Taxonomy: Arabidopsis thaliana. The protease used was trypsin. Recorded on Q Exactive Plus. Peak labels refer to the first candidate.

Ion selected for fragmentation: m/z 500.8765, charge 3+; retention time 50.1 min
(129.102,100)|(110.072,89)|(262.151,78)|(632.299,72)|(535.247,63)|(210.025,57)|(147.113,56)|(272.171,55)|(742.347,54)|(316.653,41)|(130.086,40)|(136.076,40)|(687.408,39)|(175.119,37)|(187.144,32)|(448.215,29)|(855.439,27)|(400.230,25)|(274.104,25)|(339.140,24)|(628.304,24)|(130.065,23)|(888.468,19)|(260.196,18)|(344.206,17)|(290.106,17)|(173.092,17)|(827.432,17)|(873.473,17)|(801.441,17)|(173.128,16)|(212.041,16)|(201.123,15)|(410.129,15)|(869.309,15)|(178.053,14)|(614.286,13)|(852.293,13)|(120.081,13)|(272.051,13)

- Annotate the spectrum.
  110.072 immonium H, 262.151 y2, 632.299 y6, 535.247 y5, 316.653 y6++, 175.119 y1, 448.215 y4, 274.104 int SAD, 339.140 b3, 869.309 b7, 614.286 y6-H2O, 852.293 b7-NH3

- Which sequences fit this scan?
  NSHDWNDPSADSR
Estimated confidence: 99%
Competing matches: -

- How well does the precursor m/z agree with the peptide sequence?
  The theoretical value, m/z 500.8748, yields a relative error of +3.4 ppm.

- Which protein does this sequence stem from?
  Protein ESSENTIAL FOR POTEXVIRUS ACCUMULATION 1 (EXA1, Q9FMM3), residues 468 to 480; it is shared, with other genes numbering 4.